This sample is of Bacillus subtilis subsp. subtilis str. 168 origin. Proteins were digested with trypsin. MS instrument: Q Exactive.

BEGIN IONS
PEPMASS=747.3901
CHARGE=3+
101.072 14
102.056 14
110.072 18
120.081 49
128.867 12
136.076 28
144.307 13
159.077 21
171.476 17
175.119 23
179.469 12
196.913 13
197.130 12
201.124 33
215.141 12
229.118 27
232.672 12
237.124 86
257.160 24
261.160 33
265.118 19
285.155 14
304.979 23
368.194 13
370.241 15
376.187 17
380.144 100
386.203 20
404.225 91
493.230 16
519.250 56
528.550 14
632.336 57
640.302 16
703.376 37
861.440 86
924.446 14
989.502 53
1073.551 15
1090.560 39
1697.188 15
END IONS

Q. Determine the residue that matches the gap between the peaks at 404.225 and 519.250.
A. Subtraction gives 115.025, which matches the residue mass of aspartate (D) (115.027).

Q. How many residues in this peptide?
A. 23 residues long.

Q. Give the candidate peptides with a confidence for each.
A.
#1 TYDLFIIGGGITGAGTALDAASR - secure, 99%

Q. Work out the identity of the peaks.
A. 175.12 = y1; 404.23 = y4; 519.25 = y5; 632.34 = y6; 703.38 = y7; 861.44 = y9; 989.50 = y11; 1090.56 = y12; 265.12 = b2; 380.14 = b3; 493.23 = b4; 640.30 = b5; 237.12 = a2; 159.08 = int. TG; 197.13 = int. IT-H2O; 201.12 = int. DL-CO; 215.14 = int. IT; 229.12 = int. DL; 261.16 = int. LF; 285.16 = int. IGGG; 376.19 = int. DLF; 120.08 = imm F; 136.08 = imm Y